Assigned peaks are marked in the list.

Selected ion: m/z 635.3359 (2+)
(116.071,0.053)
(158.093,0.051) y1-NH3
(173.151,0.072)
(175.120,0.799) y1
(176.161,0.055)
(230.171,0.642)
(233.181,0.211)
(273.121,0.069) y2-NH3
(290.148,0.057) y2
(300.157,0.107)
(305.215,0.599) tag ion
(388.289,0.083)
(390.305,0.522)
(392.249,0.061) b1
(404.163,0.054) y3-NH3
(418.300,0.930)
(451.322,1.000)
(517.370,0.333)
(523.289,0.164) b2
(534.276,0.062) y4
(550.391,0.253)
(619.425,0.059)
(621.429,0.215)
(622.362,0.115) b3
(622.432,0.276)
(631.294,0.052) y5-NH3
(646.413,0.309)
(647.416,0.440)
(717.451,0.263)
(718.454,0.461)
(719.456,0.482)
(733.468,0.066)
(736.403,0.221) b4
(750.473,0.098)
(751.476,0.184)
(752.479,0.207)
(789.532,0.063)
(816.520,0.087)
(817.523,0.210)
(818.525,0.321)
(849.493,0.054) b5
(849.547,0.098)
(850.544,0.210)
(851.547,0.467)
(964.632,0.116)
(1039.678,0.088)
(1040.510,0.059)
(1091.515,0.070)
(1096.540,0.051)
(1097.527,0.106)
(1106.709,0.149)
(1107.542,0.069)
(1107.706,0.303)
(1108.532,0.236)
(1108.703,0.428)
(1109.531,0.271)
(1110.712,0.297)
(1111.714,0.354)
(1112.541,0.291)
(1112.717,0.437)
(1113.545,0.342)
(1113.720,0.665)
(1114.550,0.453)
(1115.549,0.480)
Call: (tmtpro)-SMVNLMDR
Probability correct: 90%
Mods: a TMTpro tag on the N-terminus; Molecular formula: C46[13C]7H93N13[15N]2O16S2; Calculated monoisotopic mass: 1268.6542 Da; Precursor mass error: +2.4 ppm; Intensity explained: 14%; Backbone bonds with an ion: 7 of 7; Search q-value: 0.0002; Protein match: Calpain-1 catalytic subunit (Capn1, O35350); Location: 591-598; Organism: Mus musculus; Precursor neutral mass: 1268.657 Da

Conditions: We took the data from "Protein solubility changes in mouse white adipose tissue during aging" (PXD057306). Species of origin: Mus musculus. The sample: run type: fraction series; material: white adipose tissue; fraction: basic pH reverse phase fraction 34. Digestion: trypsin. The peptide ions were fragmented by HCD; the mass spectrometer was Q Exactive HF.